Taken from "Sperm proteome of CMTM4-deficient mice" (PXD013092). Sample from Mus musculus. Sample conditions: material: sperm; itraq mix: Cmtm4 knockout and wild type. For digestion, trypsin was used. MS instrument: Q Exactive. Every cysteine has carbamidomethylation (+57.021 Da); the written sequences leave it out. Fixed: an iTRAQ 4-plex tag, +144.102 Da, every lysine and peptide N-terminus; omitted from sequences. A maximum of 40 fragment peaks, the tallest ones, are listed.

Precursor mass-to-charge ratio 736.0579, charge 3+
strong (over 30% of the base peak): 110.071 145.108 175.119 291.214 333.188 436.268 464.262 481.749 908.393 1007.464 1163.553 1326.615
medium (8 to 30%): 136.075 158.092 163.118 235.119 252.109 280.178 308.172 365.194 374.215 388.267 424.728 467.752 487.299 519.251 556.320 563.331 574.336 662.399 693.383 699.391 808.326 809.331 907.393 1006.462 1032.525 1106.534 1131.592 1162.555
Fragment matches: y1+ +R = 175.12 | y9+ = 1032.53 | y10+ +V = 1131.59 | b3+ +GAT = 374.22 | b4+ +L = 487.30 | b5+ +S = 574.34 | b7++ +HH = 424.73 | b8++ +N = 481.75 | y1-NH3+ = 158.09 | b5-H2O+ = 556.32 | b6-H2O+ = 693.38 | internal-HNI = 365.19 | internal-HNIV = 464.26 | immonium H = 110.07 | tag ion = 145.11
Putative peptide: GATLSHHNIVNNSMLIGQR
Assignment confidence: 90%
Chemical formula: C90[13C]3H156N31[15N]O28S; Monoisotopic mass: 2205.1559 Da; Explained intensity: 41%; Backbone bonds with an ion: 8 of 18; Protein match: Medium-chain acyl-CoA ligase ACSF2, mitochondrial (Acsf2, Q8VCW8); Protein positions: 272-290; Taxon: Mus musculus; Observed mass: 2205.152 Da